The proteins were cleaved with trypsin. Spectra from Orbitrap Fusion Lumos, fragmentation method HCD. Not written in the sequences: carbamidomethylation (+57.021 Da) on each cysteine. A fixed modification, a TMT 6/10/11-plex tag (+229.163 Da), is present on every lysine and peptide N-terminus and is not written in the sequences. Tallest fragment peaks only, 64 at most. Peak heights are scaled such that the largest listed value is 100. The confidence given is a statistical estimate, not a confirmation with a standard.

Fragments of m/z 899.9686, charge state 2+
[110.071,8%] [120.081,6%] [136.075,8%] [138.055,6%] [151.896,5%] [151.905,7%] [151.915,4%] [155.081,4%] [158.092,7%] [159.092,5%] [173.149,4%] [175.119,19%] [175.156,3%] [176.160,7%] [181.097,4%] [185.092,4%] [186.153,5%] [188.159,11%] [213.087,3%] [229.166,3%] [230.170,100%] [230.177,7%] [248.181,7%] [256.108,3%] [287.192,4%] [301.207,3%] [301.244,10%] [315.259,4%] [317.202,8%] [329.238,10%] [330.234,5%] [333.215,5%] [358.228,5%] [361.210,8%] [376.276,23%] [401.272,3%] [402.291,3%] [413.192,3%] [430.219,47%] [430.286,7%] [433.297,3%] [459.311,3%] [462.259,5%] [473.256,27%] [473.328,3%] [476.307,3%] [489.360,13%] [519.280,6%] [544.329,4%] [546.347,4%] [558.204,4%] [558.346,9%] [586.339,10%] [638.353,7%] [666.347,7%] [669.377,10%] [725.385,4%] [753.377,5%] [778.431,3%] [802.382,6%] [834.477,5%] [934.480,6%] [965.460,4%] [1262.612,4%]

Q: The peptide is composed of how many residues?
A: Peptide length = 12 residues.

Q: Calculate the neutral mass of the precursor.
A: Taking the proton mass 1.00728 off the m/z and then multiplying by 2 gives 1797.923 Da.

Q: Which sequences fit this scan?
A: MTGFSPDTEDLK
Confidence: almost certain, 99%

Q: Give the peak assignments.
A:
230.17: whole tag
376.28: y1
489.36: y2
361.21: b1
666.35: b4
638.35: a4
120.08: imm. F
519.28: b3
753.38: b5
462.26: b2
333.22: a1
834.48: y5
725.39: a5
965.46: b7

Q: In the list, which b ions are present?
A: b1, b2, b3, b4, b5 and b7.